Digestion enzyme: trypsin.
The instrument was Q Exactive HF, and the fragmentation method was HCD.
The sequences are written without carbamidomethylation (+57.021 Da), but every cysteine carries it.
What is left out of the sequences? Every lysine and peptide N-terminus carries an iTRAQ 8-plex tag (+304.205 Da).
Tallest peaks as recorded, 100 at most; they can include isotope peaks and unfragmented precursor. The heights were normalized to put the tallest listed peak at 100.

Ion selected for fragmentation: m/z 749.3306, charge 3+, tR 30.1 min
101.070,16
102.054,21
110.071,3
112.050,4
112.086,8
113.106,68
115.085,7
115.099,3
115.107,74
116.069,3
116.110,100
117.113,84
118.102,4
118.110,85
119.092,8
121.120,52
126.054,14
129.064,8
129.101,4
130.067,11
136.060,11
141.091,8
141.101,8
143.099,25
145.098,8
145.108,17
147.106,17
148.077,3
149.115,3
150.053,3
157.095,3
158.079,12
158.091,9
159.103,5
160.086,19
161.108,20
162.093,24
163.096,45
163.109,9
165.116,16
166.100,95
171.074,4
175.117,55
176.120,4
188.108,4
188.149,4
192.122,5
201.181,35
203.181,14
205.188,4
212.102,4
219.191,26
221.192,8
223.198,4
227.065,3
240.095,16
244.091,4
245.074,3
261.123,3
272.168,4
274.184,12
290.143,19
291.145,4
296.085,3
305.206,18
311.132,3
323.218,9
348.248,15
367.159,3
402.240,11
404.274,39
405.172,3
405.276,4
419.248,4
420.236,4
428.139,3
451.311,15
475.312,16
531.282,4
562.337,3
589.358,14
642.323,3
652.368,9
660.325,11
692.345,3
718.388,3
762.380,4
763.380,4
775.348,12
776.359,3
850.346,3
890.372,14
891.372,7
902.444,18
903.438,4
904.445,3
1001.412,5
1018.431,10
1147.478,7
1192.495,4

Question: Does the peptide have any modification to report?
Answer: Yes, list phosphorylation on S5.

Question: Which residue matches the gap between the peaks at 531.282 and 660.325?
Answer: With a residue mass of 129.043, glutamate (E) matches the gap of 129.043.

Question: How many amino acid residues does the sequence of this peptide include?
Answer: Peptide length = 16 residues.

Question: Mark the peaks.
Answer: 175.117 (y1 +R); 274.184 (y2 +V); 402.240 (y3 +Q); 531.282 (y4 +E); 660.325 (y5 +E); 775.348 (y6 +D); 890.372 (y7 +D); 1018.431 (y8 +Q); 1147.478 (y9 +E); 404.274 (b1 +V); 475.312 (b2 +A); 589.358 (b3 +N); 718.388 (b4 +E); 158.091 (y1-NH3); 1001.412 (y8-NH3); 902.444 (b6-H3PO4); 101.070 (imm Q); 102.054 (imm E); 112.086 (imm R-NH3); 305.206 (whole tag); 113.106 (reporter ion); 115.107 (reporter ion); 116.110 (reporter ion); 117.113 (reporter ion); 118.102 (reporter ion); 118.110 (reporter ion); 121.120 (reporter ion); 176.120 (y1 isotope); 405.276 (b1 isotope); 891.372 (y7 isotope)

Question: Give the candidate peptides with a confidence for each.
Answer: VANES[Phospho]DVEQDDEEQVR 0.99

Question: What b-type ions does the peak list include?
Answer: b1, b2, b3 and b4.

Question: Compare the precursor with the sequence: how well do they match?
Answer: The error is +0.4 ppm, given a calculated m/z of 749.3303.

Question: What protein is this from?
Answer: Major facilitator superfamily transporter 16, isoform B (MFS16, Q8MLW5), residues 304 to 319.